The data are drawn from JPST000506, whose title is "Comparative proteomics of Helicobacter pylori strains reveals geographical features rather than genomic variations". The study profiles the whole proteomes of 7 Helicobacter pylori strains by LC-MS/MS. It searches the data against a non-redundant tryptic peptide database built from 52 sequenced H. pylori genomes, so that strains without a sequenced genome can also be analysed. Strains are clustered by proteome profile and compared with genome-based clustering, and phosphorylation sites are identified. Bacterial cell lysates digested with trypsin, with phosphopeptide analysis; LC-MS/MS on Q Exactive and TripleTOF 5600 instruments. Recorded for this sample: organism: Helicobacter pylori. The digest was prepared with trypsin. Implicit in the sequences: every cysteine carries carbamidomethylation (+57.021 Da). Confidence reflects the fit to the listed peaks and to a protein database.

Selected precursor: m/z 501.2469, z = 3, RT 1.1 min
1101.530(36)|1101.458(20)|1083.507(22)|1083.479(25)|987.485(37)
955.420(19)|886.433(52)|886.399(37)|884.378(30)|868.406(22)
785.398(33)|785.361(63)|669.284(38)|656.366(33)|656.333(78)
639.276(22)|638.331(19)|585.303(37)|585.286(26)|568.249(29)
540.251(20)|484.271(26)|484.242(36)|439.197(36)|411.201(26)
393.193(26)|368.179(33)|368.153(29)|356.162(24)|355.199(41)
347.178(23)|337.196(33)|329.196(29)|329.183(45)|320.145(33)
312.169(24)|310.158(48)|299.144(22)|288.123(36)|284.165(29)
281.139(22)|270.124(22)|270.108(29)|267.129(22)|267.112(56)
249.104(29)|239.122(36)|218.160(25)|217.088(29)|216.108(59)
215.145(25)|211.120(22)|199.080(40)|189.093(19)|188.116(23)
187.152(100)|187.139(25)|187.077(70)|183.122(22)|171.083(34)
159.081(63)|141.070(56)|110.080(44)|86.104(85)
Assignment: ADTINTTEATHEAK 99%
Mods: none | Theoretical neutral mass: 1500.7056 Da | Mass error: +8.8 ppm | Cleavages seen: 7 of 13 | Observed mass: 1500.719 Da
Identified fragments:
mz,ion
270.108,b3-H2O
288.123,b3
329.183,y3-H2O
393.193,y7^2
585.303,y5
638.331,y6-H2O
656.333,y6
785.398,y7
868.406,y8-H2O
886.433,y8
987.485,y9
1083.507,y10-H2O
1101.530,y10